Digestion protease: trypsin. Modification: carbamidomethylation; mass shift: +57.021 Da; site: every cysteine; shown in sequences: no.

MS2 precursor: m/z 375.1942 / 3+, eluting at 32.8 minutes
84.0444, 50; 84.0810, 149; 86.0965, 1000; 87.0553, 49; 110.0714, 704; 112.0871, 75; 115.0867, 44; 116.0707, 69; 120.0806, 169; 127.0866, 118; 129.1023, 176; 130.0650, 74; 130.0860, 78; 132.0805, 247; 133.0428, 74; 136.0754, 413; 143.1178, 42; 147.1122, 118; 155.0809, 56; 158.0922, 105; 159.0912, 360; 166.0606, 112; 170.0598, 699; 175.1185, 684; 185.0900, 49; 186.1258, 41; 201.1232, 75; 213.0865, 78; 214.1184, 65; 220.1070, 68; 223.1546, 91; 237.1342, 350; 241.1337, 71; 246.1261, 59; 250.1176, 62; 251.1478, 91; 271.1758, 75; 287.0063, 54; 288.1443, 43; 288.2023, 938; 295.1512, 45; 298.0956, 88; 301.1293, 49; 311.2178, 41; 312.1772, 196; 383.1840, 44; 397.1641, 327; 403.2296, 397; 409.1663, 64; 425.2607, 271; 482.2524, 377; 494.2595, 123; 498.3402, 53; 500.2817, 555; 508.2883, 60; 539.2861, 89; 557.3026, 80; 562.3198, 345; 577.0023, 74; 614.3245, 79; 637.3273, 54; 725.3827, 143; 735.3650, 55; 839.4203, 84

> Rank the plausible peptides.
{"VHCLGGPDLR": 0.99}

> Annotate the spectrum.
- 175.1185: y1+
- 288.2023: y2+
- 403.2296: y3+
- 500.2817: y4+
- 557.3026: y5+
- 614.3245: y6+
- 237.1342: b2+
- 397.1641: b3+
- 158.0922: y1-NH3+
- 271.1758: y2-NH3+
- 127.0866: internal GP-CO
- 155.0809: internal GP
- 185.0900: internal PD-CO
- 213.0865: internal PD
- 298.0956: internal HC
- 86.0965: imm. L/I
- 110.0714: imm. H
- 112.0871: imm. R-NH3
- 133.0428: imm. C(cam)

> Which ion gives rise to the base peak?
What appears at m/z 86.0965 is imm. L/I, namely the immonium ion of leucine or isoleucine.

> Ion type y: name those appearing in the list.
y1, y2, y3, y4, y5 and y6.

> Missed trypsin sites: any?
No site was missed.